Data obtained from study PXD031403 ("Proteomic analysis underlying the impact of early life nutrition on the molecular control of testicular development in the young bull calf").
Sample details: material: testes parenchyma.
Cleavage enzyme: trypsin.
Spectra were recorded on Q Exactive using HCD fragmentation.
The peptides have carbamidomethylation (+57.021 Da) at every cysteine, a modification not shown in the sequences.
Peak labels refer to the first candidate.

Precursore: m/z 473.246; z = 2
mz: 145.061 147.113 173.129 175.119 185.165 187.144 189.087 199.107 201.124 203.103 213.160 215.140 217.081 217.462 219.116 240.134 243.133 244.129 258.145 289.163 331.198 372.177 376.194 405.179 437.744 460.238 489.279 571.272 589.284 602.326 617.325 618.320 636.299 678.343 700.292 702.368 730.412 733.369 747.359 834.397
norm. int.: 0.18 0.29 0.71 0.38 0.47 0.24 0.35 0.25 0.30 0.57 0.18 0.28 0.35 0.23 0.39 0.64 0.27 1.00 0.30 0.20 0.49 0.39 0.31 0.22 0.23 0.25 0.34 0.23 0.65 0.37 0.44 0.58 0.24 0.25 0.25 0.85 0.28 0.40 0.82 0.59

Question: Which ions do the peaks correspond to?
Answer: b3 (244.129) | y6 (702.368) | y5 (589.284) | y2 (203.103) | y3 (331.198) | internal LEE (372.177) | y4 (460.238) | y5-H2O (571.272) | b2 (145.061)

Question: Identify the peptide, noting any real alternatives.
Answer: SGVLEEKPS, very strong, 99%

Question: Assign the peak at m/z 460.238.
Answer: m/z 460.238 is labelled y4, which refers to the last 4 residues (EKPS), charge 1+.

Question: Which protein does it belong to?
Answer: Nuclease EXOG, mitochondrial (EXOG, E1BAZ9), residues 360 to 368.

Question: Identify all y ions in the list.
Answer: y2, y3, y4, y5 and y6.